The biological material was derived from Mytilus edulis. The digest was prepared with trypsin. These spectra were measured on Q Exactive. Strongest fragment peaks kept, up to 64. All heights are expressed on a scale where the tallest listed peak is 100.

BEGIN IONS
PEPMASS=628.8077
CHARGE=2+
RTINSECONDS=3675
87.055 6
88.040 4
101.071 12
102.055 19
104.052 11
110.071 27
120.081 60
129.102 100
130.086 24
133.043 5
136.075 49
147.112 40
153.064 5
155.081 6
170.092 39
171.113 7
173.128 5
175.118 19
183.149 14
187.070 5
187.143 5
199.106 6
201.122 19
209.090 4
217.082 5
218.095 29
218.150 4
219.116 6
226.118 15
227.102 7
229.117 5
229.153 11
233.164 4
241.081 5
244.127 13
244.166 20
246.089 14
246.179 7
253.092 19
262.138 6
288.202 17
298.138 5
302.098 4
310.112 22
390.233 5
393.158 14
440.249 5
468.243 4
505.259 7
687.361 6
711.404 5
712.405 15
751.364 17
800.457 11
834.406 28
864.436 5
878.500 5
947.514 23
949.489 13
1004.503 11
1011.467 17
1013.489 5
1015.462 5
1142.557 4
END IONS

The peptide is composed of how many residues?
The peptide is 10 residues long.

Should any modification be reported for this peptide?
Yes. The peptide carries the following: oxidation on M5.

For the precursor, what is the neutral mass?
Using (m/z − 1.00728) × 2, the mass is 1255.601 Da.

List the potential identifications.
NMFLM(ox)VDKDK, 0.90

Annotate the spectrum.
[(87.06, "a1"), (88.04, "immonium D"), (104.05, "immonium M"), (120.08, "immonium F"), (129.10, "y1-H2O"), (130.09, "y1-NH3"), (147.11, "y1"), (218.10, "a2"), (244.13, "y2-H2O"), (246.09, "b2"), (262.14, "y2"), (390.23, "y3"), (393.16, "b3"), (505.26, "y4"), (687.36, "y6-CH4SO"), (751.36, "y6"), (864.44, "y7"), (947.51, "y8-CH4SO"), (1142.56, "y9")]

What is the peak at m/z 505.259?
The ion y4 gives the peak at m/z 505.259; it corresponds to the last 4 residues (DKDK), charge 1+.

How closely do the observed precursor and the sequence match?
Theoretical m/z 628.8043; mass error +5.4 ppm.

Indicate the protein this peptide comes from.
NAD(P)H oxidase (H2O2-forming) (MEDL_7909, A0A8S3QDP3), residues 875 to 884.